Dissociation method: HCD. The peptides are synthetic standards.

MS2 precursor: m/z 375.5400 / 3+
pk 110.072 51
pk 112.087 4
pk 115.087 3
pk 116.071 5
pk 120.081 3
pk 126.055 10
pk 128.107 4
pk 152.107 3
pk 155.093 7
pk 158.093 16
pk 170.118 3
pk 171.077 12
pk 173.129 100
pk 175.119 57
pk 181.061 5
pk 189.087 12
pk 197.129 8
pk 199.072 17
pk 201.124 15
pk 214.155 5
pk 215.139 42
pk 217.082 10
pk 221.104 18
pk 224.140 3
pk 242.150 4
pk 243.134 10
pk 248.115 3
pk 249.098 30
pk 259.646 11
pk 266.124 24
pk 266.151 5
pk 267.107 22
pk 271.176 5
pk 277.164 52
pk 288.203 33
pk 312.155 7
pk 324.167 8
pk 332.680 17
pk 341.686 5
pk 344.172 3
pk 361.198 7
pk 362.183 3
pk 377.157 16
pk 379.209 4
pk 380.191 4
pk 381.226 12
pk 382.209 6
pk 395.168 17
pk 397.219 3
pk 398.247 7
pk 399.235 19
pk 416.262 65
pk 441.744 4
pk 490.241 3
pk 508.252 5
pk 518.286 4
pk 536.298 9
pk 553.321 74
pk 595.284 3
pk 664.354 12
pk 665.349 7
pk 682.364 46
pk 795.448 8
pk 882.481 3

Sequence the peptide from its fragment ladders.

Taking the precursor at m/z 375.5400 with its charge of 3+, we get a neutral mass of 1123.598 Da.

Take water plus a proton (19.018) as the start and read the y series from the C-terminus:
y1 175.119: +156.101 = R
y2 288.203: +113.084 = L/I
y3 416.262: +128.059 = Q
y4 553.321: +137.059 = H
y5 682.364: +129.043 = E
y6 795.448: +113.084 = L/I
y7 882.481: +87.033 = S
MH+ - last y ion: 242.12 = a gap that may be E + L/I, or K + N (this step gives no order)

What the steps support is [gap 242.12]SLEHQLR; they leave the rest open. Each L may be isoleucine.

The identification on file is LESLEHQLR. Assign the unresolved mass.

The gap of 242.12 is LE, calculated 242.127.
Total: 1123.599 Da calculated, 1123.598 Da from the precursor.

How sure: near certain
Fragment ions: 110.072 is H immonium | 112.087 is R-NH3 immonium | 158.093 is y1-NH3 | 173.129 is SL-CO internal | 175.119 is y1 | 189.087 is ES-CO internal | 199.072 is ES-H2O internal | 201.124 is SL internal | 214.155 is QL-CO internal | 215.139 is a2 | 217.082 is ES internal | 242.150 is QL internal | 243.134 is b2 | 249.098 is EH-H2O internal | 266.124 is HQ internal | 267.107 is EH internal | 271.176 is y2-NH3 | 277.164 is y4(2+) | 288.203 is y2 | 312.155 is b3-H2O | 332.680 is y5-H2O(2+) | 341.686 is y5(2+) | 362.183 is LEH-H2O internal | 377.157 is EHQ-H2O internal | 379.209 is HQL internal | 380.191 is LEH internal | 395.168 is EHQ internal | 399.235 is y3-NH3 | 416.262 is y3 | 441.744 is y7(2+) | 508.252 is LEHQ internal | 536.298 is y4-NH3 | 553.321 is y4 | 664.354 is y5-H2O | 682.364 is y5 | 795.448 is y6 | 882.481 is y7